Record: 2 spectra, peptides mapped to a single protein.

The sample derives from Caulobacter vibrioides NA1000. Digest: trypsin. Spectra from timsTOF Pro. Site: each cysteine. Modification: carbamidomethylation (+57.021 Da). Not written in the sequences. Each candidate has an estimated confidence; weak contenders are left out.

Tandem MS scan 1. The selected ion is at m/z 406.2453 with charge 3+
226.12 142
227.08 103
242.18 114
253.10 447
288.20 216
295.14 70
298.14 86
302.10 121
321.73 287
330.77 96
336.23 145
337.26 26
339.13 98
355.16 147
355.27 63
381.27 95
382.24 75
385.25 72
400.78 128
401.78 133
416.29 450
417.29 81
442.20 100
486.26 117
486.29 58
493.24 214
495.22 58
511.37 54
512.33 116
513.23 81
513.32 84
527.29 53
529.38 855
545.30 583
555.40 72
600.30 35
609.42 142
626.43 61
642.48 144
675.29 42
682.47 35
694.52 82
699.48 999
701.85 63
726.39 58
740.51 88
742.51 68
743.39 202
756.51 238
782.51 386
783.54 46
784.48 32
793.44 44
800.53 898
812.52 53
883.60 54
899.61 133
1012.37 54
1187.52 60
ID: TTDVTGIIKLR
Reliability: 99%
Fragment assignments:
226.12 142 ?
227.08 103 ?
242.18 114 int IK
253.10 447 ?
288.20 216 y2
295.14 70 ?
298.14 86 ?
302.10 121 ?
321.73 287 y5²⁺
330.77 96 ?
336.23 145 ?
337.26 26 ?
339.13 98 ?
355.16 147 ?
355.27 63 int IIK
381.27 95 ?
382.24 75 ?
385.25 72 int TGII
400.78 128 y7²⁺
401.78 133 ?
416.29 450 y3
417.29 81 ?
442.20 100 ?
486.26 117 ?
486.29 58 ?
493.24 214 ?
495.22 58 ?
511.37 54 y4-H2O
512.33 116 ?
513.23 81 ?
513.32 84 ?
527.29 53 ?
529.38 855 y4
545.30 583 ?
555.40 72 ?
600.30 35 ?
609.42 142 ?
626.43 61 ?
642.48 144 y5
675.29 42 ?
682.47 35 y6-NH3
694.52 82 ?
699.48 999 y6
701.85 63 ?
726.39 58 ?
740.51 88 ?
742.51 68 ?
743.39 202 ?
756.51 238 ?
782.51 386 ?
783.54 46 ?
784.48 32 ?
793.44 44 ?
800.53 898 y7
812.52 53 ?
883.60 54 ?
899.61 133 y8
1012.37 54 ?
1187.52 60 ?

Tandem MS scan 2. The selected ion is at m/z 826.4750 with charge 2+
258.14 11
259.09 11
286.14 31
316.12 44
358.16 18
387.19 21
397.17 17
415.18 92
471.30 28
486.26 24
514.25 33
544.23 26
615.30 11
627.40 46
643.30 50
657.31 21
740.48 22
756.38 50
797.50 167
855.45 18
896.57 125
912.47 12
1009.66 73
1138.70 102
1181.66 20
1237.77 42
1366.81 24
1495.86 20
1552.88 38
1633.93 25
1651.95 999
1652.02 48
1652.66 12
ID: VGEEVEIVGIRPVQK
Reliability: 99%
Fragment assignments:
258.14 11 a3
259.09 11 int EE
286.14 31 b3
316.12 44 int GEE
358.16 18 int EEV
387.19 21 a4
397.17 17 b4-H2O
415.18 92 b4
471.30 28 y4
486.26 24 a5
514.25 33 b5
544.23 26 ?
615.30 11 a6
627.40 46 y5
643.30 50 b6
657.31 21 ?
740.48 22 y6
756.38 50 b7
797.50 167 y7
855.45 18 b8
896.57 125 y8
912.47 12 b9
1009.66 73 y9
1138.70 102 y10
1181.66 20 b11
1237.77 42 y11
1366.81 24 y12
1495.86 20 y13
1552.88 38 y14
1633.93 25 ?
1651.95 999 p
1652.02 48 ?
1652.66 12 ?

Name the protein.
Elongation factor Tu (tufA, Q99QM0).

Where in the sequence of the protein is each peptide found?
VGEEVEIVGIRPVQK (241-255), TTDVTGIIKLR (337-347).

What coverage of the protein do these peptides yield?
They account for 26 of the protein's 396 residues (7%).